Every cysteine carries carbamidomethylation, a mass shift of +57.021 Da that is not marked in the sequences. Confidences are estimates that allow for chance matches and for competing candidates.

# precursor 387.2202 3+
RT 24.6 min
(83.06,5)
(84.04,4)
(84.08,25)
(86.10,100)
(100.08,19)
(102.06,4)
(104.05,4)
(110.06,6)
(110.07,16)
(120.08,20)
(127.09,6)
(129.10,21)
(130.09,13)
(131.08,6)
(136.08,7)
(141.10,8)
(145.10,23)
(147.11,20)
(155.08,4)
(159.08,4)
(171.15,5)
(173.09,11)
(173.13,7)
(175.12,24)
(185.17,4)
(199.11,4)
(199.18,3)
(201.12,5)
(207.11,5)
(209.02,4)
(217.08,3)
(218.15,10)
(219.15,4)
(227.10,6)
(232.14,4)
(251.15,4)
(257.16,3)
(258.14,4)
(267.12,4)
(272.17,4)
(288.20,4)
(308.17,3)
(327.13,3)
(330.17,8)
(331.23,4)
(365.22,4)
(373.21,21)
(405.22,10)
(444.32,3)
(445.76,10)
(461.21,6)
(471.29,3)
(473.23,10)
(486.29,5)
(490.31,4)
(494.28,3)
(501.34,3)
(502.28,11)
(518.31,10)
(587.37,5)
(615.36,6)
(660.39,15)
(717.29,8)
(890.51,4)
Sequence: ATPPGIHIPEK
P(correct): 0.99
Close rivals: none close
Modifications: none
Formula: C53H86N14O15
Mass error: -0.8 ppm
Share of listed intensity explained: 56%
Backbone bonds with an ion: 5 of 10
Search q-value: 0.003
Fragment assignments:
* 84.04 = Imm-E-H2O
* 84.08 = Imm-K-NH3
* 86.10 = Imm-L/I
* 102.06 = Imm-E
* 110.07 = Imm-H
* 129.10 = y1-H2O
* 130.09 = y1-NH3
* 145.10 = a2
* 147.11 = y1
* 155.08 = b2-H2O
* 173.09 = b2
* 258.14 = y2-H2O
* 308.17 = int. GIH
* 365.22 = int. PPGI
* 373.21 = y3
* 405.22 = int. PGIH
* 445.76 = y8++
* 486.29 = y4
* 494.28 = y9++
* 502.28 = int. PPGIH
* 518.31 = int. PGIHI
* 615.36 = int. PPGIHI
* 890.51 = y8

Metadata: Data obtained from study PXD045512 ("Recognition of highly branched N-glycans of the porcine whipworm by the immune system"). The sample was sourced from Trichuris suis. Digested with trypsin. Instrument | Q Exactive.